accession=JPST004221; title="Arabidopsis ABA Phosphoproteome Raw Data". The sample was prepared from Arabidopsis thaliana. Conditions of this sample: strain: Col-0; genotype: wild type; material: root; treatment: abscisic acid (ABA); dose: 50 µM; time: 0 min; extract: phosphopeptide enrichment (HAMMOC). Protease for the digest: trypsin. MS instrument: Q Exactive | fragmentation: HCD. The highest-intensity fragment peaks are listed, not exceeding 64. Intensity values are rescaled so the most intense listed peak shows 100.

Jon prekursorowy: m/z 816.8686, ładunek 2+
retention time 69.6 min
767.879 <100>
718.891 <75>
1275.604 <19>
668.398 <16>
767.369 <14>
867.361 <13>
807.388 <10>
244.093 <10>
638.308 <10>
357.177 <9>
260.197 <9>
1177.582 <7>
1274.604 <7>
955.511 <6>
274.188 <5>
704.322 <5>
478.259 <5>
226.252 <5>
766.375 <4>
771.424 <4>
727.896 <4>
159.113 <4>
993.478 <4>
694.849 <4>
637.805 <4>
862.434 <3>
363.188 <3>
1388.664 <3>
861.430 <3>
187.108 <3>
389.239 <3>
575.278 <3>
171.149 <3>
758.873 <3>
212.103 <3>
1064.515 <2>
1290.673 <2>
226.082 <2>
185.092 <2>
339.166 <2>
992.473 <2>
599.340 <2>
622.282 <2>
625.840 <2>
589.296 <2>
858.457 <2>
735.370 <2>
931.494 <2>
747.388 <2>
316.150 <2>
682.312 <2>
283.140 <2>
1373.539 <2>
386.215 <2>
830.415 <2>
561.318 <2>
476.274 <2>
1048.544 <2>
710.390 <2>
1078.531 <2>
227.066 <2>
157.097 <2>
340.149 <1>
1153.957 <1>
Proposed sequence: SVELS[Phospho]RDPS[Phospho]LEIK
Posterior probability: 95%
Next best: nothing close
Elemental formula: C63H111N17O29P2
Calculated monoisotopic mass: 1631.7209 Da
Precursor error: +1.1 ppm
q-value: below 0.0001
Order taken from the database: S1-V2, L4-D7, P8-L10, I12-K13
Peak identities: 260.197 y2; 389.239 y3; 766.375 y6; 187.108 b2; 316.150 b3; 867.361 b7; 1373.539 b11; 668.398 y6-H3PO4; 159.113 a2; 767.879 parent-H3PO4 2+
Likely co-fragmented peptide: QDLPNAMNAAEITDK (2+, m/z 815.89): 244.093 b2; 357.177 b3; 363.188 y3; 476.274 y4; 747.388 y7; 861.430 y8; 992.473 y9; 1274.604 y12